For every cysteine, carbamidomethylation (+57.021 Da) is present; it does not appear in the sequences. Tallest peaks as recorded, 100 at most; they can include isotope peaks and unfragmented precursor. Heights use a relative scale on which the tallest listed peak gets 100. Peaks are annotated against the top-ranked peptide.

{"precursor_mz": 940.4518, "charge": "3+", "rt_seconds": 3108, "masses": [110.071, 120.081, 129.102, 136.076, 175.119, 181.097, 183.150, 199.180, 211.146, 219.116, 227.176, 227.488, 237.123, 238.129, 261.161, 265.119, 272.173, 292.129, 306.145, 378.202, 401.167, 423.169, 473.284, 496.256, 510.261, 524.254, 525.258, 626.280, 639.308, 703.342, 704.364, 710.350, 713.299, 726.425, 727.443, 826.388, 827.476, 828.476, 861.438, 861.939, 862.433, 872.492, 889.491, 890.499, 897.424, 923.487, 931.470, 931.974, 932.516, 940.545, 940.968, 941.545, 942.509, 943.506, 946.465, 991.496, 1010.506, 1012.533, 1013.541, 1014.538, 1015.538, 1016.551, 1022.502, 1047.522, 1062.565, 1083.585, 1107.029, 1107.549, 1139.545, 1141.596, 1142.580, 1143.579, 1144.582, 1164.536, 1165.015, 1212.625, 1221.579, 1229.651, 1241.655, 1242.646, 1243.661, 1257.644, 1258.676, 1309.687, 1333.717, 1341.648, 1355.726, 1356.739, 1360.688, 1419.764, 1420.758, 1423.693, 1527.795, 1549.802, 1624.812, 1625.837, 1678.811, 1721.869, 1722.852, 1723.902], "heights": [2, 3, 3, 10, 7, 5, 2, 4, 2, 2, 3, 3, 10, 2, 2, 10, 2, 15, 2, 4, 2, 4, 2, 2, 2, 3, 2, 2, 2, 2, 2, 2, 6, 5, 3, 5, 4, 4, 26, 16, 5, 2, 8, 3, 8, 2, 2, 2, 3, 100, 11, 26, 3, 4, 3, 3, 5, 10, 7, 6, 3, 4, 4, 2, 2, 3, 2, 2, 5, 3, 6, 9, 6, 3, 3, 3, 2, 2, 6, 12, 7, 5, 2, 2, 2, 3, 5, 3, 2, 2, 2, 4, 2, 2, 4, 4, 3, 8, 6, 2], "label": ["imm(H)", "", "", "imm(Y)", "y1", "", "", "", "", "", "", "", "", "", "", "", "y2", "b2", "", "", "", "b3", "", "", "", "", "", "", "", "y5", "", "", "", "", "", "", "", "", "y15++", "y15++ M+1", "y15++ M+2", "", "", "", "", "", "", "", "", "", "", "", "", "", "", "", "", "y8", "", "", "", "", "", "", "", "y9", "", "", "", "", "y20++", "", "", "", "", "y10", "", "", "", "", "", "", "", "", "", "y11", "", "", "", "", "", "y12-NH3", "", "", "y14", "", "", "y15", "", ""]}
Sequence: YQMLNGEVYPPSVEEAPVLMHYPR [0.99]
Molecular formula: C128H191N31O37S2 | Calculated mass: 2818.3459 Da | Intensity explained: 23% | Taxon: Bos taurus | Neutral mass: 2818.334 Da
Looks chimeric with: AFTGFIVEADTPGVQIGR (2+), giving y4 473.284, b5 524.254, y7 726.425, y8 827.476, y10 1013.541, y12 1241.655

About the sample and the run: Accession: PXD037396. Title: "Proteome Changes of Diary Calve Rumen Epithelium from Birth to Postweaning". The material is from Bos taurus. Experimental condition: strain: Holstein; material: rumen epithelium. The sample was digested using trypsin. The measurements used Q Exactive HF as the mass spectrometer and HCD for fragmentation.